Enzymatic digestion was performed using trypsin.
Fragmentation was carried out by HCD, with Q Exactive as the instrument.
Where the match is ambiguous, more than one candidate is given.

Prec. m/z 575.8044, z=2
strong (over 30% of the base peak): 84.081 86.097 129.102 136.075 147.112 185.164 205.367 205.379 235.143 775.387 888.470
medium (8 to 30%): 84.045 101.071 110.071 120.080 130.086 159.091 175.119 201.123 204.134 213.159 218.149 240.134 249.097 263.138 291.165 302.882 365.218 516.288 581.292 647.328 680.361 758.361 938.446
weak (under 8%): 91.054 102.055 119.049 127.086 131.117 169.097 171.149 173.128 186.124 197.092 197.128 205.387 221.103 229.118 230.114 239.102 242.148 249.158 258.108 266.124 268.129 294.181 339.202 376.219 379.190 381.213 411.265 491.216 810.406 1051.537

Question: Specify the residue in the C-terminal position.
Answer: Arginine, i.e. R.

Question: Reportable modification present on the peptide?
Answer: Negative.

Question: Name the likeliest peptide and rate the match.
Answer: VYLQMNNLR
Probability correct: 90%
Also possible: VYLQMNNIR (5%)
The I/L forms fit the peaks equally well.

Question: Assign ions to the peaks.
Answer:
- Y immonium, 136.075
- L/I immonium, 86.097
- a2, 235.143
- y7, 888.470
- y6, 775.387
- b2, 263.138
- y5, 647.328
- Q-NH3 immonium, 84.045
- Q immonium, 101.071
- y1, 175.119
- y4, 516.288
- y6-NH3, 758.361
- b3, 376.219
- y8, 1051.537